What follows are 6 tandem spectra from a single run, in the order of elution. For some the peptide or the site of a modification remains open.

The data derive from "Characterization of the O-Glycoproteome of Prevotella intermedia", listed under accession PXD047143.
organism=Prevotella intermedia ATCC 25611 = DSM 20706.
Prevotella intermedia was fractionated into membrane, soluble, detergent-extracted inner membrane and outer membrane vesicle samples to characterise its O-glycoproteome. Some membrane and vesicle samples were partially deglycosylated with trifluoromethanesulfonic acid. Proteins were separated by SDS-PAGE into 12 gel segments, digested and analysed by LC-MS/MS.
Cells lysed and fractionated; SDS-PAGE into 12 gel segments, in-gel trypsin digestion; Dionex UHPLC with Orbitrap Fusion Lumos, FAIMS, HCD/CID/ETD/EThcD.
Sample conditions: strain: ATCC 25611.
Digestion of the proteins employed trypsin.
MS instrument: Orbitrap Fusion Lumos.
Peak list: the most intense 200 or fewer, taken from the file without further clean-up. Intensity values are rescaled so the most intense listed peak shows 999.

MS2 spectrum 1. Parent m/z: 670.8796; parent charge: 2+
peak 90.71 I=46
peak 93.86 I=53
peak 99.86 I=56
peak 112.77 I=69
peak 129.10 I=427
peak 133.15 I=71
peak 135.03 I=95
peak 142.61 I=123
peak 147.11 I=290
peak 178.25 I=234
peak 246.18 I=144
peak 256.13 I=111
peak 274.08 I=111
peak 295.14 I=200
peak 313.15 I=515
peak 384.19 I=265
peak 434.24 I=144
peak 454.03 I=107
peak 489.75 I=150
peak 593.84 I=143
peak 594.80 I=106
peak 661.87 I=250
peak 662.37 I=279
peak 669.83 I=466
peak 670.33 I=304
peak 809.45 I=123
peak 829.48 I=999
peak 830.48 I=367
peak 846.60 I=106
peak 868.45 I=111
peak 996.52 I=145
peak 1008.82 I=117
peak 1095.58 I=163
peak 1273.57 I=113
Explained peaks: 147.11 y1 +K; 246.18 y2 +V; 829.48 y8; 593.84 y12++; 256.13 b3 +(+26)-AGT; 313.15 b4 +G; 384.19 b5 +A; 868.45 b10; 996.52 b11 +Q; 1095.58 b12 +V; 129.10 y1-H2O; 295.14 b4-H2O; 489.75 b11-H2O++; 661.87 prec-H2O++; 662.37 prec-NH3++; 830.48 y8 M+1
Best match: (+26)-AGTGAKPTASQVVK - highly likely
PTMs: an acetaldehyde adduct on the N-terminus | Calculated mass: 1339.7460 Da | Cleavages seen: 9 of 13 | Residues whose order the peaks leave open: A1-G2, P7-S10

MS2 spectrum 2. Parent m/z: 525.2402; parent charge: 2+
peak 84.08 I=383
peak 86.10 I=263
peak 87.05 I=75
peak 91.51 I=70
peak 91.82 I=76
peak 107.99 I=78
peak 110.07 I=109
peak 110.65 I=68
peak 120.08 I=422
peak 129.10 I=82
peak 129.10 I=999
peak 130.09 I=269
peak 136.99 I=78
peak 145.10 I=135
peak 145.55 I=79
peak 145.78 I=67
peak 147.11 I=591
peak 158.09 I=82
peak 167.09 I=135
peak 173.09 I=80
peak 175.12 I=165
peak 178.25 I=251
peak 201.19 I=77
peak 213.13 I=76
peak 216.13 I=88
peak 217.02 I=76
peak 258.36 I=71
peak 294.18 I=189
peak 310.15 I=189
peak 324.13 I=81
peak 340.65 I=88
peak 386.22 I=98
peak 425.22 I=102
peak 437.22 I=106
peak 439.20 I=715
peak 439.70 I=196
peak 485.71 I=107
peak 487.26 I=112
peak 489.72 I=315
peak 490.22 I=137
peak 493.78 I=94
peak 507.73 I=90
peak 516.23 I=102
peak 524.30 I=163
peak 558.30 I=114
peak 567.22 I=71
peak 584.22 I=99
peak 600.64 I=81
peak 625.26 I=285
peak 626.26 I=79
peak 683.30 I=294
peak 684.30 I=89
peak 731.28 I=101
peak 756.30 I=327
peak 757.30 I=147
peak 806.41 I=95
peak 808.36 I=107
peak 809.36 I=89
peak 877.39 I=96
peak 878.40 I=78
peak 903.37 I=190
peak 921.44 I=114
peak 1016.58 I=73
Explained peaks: 147.11 y1 +K; 294.18 y2 +F; 425.22 y3 +M; 683.30 y5 +EE; 877.39 y6 +H(cam); 439.20 y6++; 489.72 y7++ +T; 173.09 b2 +AT; 625.26 b5 +H(cam)EE; 756.30 b6 +M; 903.37 b7 +F; 129.10 y1-H2O; 130.09 y1-NH3; 145.10 a2; 516.23 prec-H2O++; 324.13 int(H(cam)E); 584.22 int(H(cam)EEM); 84.08 immonium K-NH3; 110.07 immonium H; 120.08 immonium F; 439.70 y6++ M+1; 490.22 y7++ M+1; 626.26 b5 M+1; 684.30 y5 M+1; 757.30 b6 M+1
Best match: ATH(cam)EEMFK - more likely than not

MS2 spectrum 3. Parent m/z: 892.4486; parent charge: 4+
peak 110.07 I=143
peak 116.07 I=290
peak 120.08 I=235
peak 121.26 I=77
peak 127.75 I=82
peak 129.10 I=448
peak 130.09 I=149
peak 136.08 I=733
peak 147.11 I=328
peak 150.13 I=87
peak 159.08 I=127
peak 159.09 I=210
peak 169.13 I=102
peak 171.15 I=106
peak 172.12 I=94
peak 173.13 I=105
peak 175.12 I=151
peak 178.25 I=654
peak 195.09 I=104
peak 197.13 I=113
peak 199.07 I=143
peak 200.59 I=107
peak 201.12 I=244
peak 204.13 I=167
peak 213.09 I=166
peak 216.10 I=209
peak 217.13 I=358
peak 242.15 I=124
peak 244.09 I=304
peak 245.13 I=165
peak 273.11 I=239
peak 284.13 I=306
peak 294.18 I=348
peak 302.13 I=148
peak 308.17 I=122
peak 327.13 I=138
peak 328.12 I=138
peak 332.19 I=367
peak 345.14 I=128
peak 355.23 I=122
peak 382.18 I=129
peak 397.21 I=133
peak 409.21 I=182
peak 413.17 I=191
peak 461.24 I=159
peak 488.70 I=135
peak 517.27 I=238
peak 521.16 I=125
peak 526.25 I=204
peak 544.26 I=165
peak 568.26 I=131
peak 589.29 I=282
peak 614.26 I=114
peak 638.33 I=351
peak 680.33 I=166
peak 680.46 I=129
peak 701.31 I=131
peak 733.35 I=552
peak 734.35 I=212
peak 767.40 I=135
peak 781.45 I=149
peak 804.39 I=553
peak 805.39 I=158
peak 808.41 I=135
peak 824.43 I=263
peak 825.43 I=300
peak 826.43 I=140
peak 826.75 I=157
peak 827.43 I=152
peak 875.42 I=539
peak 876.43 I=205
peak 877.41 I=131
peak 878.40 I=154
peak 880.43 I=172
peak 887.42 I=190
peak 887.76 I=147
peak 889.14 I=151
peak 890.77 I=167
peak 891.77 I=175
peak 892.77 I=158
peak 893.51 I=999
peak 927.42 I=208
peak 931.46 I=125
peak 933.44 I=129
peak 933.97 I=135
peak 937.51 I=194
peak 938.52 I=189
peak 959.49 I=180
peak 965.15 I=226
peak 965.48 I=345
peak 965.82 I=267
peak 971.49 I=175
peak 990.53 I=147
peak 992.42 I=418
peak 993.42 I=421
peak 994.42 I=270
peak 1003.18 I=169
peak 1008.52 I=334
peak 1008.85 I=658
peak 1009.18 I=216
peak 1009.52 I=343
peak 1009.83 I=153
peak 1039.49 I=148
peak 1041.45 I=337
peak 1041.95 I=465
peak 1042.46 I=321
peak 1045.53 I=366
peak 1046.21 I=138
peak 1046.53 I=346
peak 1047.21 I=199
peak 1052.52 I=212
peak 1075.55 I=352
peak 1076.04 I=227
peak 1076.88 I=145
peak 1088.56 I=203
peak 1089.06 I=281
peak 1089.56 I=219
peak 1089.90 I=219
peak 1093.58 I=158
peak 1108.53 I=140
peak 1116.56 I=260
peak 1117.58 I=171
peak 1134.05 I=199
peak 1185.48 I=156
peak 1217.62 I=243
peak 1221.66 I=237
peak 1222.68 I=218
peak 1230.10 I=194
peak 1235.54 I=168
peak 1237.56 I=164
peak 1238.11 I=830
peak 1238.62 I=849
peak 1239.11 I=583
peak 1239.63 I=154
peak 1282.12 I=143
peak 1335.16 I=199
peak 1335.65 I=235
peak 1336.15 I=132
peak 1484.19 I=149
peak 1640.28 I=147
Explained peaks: 147.11 y1 +K; 204.13 y2 +G; 332.19 y4 +GA; 461.24 y5 +E; 589.29 y7 +GA; 733.35 y9 +GS; 804.39 y10 +A; 875.42 y11 +A; 1045.53 y13 +GI; 1116.56 y14 +A; 1217.62 y15 +T; 1075.55 y24++; 1238.11 y27++ +PLD; 1335.16 y29++ +GH; 1008.52 y32+++ +LQI; 1046.21 y33+++ +L; 159.08 b2 +GT; 302.13 b3 +E(me); 544.26 b5 +EL; 959.49 b18++; 129.10 y1-H2O; 130.09 y1-NH3; 971.49 y12-NH3; 931.46 y21-NH3++; 284.13 b3-H2O; 413.17 b4-H2O; 526.25 b5-H2O; 767.40 b7-H2O; 937.51 b9-H2O; 216.10 int(AGS); 242.15 int(AGI); 308.17 int(IGH); 345.14 int(SGAE); 355.23 int(LLQ); 110.07 immonium H; 734.35 y9 M+1; 805.39 y10 M+1; 876.43 y11 M+1; 938.52 b9-H2O M+1; 1008.85 y32+++ M+1; 1009.18 y32+++ M+2; 1009.52 y32+++ M+3; 1046.53 y13 M+1; 1076.04 y24++ M+1; 1238.62 y27++ M+1; 1239.11 y27++ M+2; 1239.63 y27++ M+3
Best match: GTE(me)ELLQIGHPLDGLTQTHGTHTAGIAAGSGAEGAGK - highly likely
PTMs: methylation on E3 | Calculated mass: 3565.7761 Da | Cleavages seen: 19 of 36 | Residues whose order the peaks leave open: G1-T2, L6-I8, G9-H10, P11-D13, G14-T18, H19-H22, G25-I26, G29-S30, G31-A32, G34-A35

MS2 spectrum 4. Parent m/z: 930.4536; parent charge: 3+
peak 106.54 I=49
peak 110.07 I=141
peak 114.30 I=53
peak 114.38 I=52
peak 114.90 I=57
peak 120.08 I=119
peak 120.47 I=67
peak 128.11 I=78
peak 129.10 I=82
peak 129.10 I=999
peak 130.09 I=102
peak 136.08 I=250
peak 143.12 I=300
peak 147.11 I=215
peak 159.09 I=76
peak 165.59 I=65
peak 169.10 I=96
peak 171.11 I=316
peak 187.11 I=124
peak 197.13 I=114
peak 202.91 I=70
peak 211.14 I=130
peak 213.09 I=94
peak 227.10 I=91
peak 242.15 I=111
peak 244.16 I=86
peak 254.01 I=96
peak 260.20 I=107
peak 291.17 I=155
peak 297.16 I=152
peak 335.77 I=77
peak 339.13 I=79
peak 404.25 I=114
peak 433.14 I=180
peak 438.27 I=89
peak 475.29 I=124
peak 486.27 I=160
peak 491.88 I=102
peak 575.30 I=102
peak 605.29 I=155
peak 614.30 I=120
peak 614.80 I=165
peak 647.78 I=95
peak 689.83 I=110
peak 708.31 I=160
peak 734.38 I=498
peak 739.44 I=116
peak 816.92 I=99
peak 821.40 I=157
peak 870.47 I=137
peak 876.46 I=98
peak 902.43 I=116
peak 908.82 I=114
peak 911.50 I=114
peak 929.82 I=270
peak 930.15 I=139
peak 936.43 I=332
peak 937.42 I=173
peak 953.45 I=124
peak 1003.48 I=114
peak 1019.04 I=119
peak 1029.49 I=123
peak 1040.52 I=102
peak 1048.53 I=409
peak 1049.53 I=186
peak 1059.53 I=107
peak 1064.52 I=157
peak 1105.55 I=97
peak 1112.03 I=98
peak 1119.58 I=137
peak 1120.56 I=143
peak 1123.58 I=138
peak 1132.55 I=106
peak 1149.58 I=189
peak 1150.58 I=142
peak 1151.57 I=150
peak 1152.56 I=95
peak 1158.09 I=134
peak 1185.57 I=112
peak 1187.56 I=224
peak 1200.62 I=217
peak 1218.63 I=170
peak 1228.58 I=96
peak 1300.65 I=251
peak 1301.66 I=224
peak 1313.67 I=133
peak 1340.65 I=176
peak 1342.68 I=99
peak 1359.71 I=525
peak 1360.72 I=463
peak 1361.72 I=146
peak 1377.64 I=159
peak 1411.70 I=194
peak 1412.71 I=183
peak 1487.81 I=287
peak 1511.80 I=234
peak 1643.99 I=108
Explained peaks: 147.11 y1 +K; 291.17 y3 +GS; 404.25 y4 +I; 475.29 y5 +A; 734.38 y7 +MQ; 876.46 y9 +AA; 1151.57 y11 +M(ox)Q; 1377.64 y13 +PE; 708.31 b5; 821.40 b6 +I; 936.43 b7 +D; 1064.52 b8 +K; 614.30 b9++ +Y; 1340.65 b10 +I; 1411.70 b11 +A; 129.10 y1-H2O; 130.09 y1-NH3; 605.29 b9-H2O++; 242.15 int(AIG); 136.08 immonium Y; 614.80 b9++ M+1; 937.42 b7 M+1; 1412.71 b11 M+1
Best match: RYQEMIDKYIAPEM(ox)QAAMQAIGSK via the M+1 peak - highly likely
PTMs: oxidation on M14 | Calculated mass: 2787.3394 Da | Cleavages seen: 14 of 23 | Residues whose order the peaks leave open: R1-M5, P12-E13, M14-Q15, M18-Q19, G22-S23

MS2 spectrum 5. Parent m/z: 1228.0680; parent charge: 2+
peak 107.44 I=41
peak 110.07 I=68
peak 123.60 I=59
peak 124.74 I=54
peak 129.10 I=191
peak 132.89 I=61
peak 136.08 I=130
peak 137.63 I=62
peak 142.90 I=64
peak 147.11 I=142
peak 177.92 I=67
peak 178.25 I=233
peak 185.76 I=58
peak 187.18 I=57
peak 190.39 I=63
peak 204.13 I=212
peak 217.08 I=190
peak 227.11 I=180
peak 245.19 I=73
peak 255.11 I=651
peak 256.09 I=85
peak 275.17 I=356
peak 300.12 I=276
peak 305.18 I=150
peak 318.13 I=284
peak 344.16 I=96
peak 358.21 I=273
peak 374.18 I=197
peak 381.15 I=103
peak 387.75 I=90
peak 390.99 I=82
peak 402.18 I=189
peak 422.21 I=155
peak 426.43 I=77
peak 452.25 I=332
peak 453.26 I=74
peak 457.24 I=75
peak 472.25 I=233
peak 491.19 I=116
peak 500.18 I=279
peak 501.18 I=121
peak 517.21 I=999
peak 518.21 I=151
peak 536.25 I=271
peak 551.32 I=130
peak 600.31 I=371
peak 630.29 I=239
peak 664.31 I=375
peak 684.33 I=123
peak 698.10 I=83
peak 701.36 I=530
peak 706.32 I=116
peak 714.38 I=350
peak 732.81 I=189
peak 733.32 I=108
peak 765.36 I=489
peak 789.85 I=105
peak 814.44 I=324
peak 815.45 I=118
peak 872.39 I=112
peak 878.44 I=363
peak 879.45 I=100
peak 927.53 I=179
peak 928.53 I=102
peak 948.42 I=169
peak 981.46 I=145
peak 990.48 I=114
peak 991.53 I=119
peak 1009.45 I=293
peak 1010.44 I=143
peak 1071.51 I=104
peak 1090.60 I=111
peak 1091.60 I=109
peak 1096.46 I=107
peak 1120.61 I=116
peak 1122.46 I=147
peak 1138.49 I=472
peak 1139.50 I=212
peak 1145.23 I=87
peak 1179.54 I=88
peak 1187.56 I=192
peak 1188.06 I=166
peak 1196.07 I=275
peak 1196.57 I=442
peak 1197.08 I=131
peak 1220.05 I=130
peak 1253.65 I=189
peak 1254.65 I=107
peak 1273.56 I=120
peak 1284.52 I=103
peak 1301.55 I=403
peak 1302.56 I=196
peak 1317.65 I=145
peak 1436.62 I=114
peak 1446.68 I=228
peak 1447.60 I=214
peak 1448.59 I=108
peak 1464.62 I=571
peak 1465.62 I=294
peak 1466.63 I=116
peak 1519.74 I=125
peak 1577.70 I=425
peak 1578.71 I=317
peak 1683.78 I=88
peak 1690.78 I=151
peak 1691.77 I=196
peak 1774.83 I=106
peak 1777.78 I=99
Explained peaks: 147.11 y1 +K; 204.13 y2 +G; 275.17 y3 +A; 422.21 y4 +M(ox); 536.25 y5 +N; 664.31 y7 +GA; 765.36 y8 +T; 878.44 y9 +I; 991.53 y10 +I; 1317.65 y12 +YY; 1446.68 y13 +E; 255.11 b2 +(+26)-NN; 402.18 b3 +F; 517.21 b4 +D; 630.29 b5 +I; 872.39 b7 +QN; 1009.45 b8 +H; 1138.49 b9 +E; 1301.55 b10 +Y; 1464.62 b11 +Y; 732.81 b11++; 1577.70 b12 +I; 1690.78 b13 +I; 129.10 y1-H2O; 358.21 y4-CH4SO; 472.25 y5-CH4SO; 600.31 y7-CH4SO; 701.36 y8-CH4SO; 814.44 y9-CH4SO; 927.53 y10-CH4SO; 1090.60 y11-CH4SO; 1253.65 y12-CH4SO; 500.18 b4-NH3; 1284.52 b10-NH3; 1447.60 b11-NH3; 227.11 a2; 374.18 a3; 981.46 a8; 1273.56 a10; 1436.62 a11; 1196.07 prec-CH4SO++; 344.16 int(TGAN); 381.15 int(NHE); 110.07 immonium H; 136.08 immonium Y; 501.18 b4-NH3 M+1; 518.21 b4 M+1; 733.32 b11++ M+1; 815.45 y9-CH4SO M+1; 879.45 y9 M+1; 928.53 y10-CH4SO M+1; 1010.44 b8 M+1; 1091.60 y11-CH4SO M+1; 1139.50 b9 M+1; 1196.57 prec-CH4SO++ M+1; 1197.08 prec-CH4SO++ M+2; 1254.65 y12-CH4SO M+1; 1302.56 b10 M+1; 1448.59 b11-NH3 M+1; 1465.62 b11 M+1; 1466.63 b11 M+2; 1578.71 b12 M+1; 1691.77 b13 M+1
Best match: (+26)-NNFDIQNHEYYIITGANM(ox)AGK - more likely than not

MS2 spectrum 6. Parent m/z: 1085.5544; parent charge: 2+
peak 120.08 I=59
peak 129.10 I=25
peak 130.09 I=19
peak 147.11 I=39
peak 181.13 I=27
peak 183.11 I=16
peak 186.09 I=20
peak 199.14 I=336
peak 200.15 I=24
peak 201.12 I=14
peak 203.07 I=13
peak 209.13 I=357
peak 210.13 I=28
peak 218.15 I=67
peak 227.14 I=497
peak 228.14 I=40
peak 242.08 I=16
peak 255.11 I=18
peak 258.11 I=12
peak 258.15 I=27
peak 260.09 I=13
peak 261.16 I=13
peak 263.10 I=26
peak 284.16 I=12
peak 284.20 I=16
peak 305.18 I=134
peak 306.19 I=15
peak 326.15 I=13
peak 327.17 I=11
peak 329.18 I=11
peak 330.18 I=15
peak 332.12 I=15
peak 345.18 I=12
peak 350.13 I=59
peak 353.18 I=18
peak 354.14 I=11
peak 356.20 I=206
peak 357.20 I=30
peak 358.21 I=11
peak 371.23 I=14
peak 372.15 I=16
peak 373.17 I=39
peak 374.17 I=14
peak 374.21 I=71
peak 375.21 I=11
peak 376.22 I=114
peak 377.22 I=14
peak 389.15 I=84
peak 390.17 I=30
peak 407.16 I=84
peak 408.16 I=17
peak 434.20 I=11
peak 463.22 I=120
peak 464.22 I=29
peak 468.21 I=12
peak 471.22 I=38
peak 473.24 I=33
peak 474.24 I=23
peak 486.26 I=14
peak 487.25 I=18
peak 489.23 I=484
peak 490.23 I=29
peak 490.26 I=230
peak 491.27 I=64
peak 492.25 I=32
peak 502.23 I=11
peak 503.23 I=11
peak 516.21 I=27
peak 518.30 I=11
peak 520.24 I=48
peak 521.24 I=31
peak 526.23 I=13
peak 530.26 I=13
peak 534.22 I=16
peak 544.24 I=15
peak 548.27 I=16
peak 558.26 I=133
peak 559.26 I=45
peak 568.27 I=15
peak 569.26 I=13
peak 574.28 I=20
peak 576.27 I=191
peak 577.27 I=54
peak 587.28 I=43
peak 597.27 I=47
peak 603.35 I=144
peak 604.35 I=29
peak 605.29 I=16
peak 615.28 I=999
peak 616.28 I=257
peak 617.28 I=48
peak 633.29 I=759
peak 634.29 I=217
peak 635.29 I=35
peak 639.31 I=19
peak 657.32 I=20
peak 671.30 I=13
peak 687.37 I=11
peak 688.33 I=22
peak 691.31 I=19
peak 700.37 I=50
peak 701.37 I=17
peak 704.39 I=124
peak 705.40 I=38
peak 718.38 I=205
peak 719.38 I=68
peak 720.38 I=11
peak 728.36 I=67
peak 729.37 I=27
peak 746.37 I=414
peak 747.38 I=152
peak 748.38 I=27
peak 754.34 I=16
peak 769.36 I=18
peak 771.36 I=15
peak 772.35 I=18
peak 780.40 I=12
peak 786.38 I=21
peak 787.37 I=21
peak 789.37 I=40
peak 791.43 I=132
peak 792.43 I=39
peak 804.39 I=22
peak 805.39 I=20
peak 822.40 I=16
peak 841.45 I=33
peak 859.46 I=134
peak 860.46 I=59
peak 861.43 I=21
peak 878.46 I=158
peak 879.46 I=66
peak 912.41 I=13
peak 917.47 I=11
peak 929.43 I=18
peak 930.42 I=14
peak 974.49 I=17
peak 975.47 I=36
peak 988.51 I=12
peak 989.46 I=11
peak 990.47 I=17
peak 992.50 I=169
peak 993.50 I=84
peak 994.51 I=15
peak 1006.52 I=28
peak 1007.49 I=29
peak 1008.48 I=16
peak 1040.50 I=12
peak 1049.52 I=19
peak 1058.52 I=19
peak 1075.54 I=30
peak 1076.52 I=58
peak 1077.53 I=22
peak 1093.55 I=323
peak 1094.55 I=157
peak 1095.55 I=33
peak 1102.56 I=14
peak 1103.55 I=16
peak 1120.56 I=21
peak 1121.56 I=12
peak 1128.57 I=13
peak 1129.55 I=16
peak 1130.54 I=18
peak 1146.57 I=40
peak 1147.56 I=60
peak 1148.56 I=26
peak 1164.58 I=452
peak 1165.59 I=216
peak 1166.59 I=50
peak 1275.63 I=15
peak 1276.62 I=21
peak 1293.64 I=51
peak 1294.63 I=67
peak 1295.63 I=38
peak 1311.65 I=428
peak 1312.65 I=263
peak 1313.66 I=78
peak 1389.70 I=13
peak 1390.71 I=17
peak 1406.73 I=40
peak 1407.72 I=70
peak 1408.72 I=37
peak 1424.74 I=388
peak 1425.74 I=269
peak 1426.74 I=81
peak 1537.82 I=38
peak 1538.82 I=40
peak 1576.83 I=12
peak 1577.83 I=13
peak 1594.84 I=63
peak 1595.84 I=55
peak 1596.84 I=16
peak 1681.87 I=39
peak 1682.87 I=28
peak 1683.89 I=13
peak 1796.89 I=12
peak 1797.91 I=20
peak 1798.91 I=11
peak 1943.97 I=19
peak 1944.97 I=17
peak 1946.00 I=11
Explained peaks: 147.11 y1 +K; 218.15 y2 +A; 305.18 y3 +S; 376.22 y4 +A; 490.26 y5 +N; 603.35 y6 +L; 704.39 y7 +T; 791.43 y8 +S; 878.46 y9 +S; 992.50 y10 +N; 1093.55 y11 +T; 1164.58 y12 +A; 1311.65 y13 +F; 1424.74 y14 +L; 1537.82 y15 +I; 1594.84 y16 +G; 1681.87 y17 +S; 841.45 y17++; 1796.89 y18 +D; 1943.97 y19 +F; 227.14 b2 +(+26)-VT; 374.21 b3 +F; 489.23 b4 +D; 576.27 b5 +S; 633.29 b6 +G; 746.37 b7 +I; 859.46 b8 +L; 1006.52 b9 +F; 129.10 y1-H2O; 130.09 y1-NH3; 201.12 y2-NH3; 358.21 y4-H2O; 473.24 y5-NH3; 687.37 y7-NH3; 861.43 y9-NH3; 974.49 y10-H2O; 975.47 y10-NH3; 1075.54 y11-H2O; 1076.52 y11-NH3; 1146.57 y12-H2O; 1147.56 y12-NH3; 574.28 y12-NH3++; 1293.64 y13-H2O; 1294.63 y13-NH3; 1406.73 y14-H2O; 1407.72 y14-NH3; 1576.83 y16-H2O; 1577.83 y16-NH3; 209.13 b2-H2O; 356.20 b3-H2O; 471.22 b4-H2O; 558.26 b5-H2O; 615.28 b6-H2O; 728.36 b7-H2O; 988.51 b9-H2O; 1275.63 b12-NH3; 199.14 a2; 548.27 a5; 605.29 a6; 718.38 a7; 186.09 int(NA); 203.07 int(DS); 242.08 int(DSG-H2O); 258.15 int(SGI); 260.09 int(DSG); 261.16 int(LF); 263.10 int(FD); 284.20 int(GIL); 329.18 int(TLN); 332.12 int(FDS-H2O); 350.13 int(FDS); 371.23 int(SGIL); 373.17 int(DSGI); 374.17 int(ATNS); 407.16 int(FDSG); 434.20 int(FATN); 120.08 immonium F; 200.15 a2 M+1; 210.13 b2-H2O M+1; 228.14 b2 M+1; 306.19 y3 M+1; 357.20 b3-H2O M+1; 375.21 b3 M+1; 377.22 y4 M+1; 408.16 int(FDSG) M+1; 491.27 y5 M+1; 559.26 b5-H2O M+1; 577.27 b5 M+1; 604.35 y6 M+1; 616.28 b6-H2O M+1; 617.28 b6-H2O M+2; 634.29 b6 M+1; 635.29 b6 M+2; 705.40 y7 M+1; 719.38 a7 M+1; 720.38 a7 M+2; 729.37 b7-H2O M+1; 747.38 b7 M+1; 748.38 b7 M+2; 792.43 y8 M+1; 860.46 b8 M+1; 879.46 y9 M+1; 993.50 y10 M+1; 994.51 y10 M+2; 1077.53 y11-NH3 M+1; 1094.55 y11 M+1; 1095.55 y11 M+2; 1148.56 y12-NH3 M+1; 1165.59 y12 M+1; 1166.59 y12 M+2; 1295.63 y13-NH3 M+1; 1312.65 y13 M+1; 1313.66 y13 M+2; 1408.72 y14-NH3 M+1; 1425.74 y14 M+1; 1426.74 y14 M+2; 1538.82 y15 M+1; 1595.84 y16 M+1; 1596.84 y16 M+2; 1682.87 y17 M+1; 1683.89 y17 M+2; 1944.97 y19 M+1
Best match: (+26)-VTFDSGILFATNSSTLNASAK - highly likely
PTMs: an acetaldehyde adduct on the N-terminus | Calculated mass: 2169.0954 Da | Cleavages seen: 19 of 20 | Residues whose order the peaks leave open: V1-T2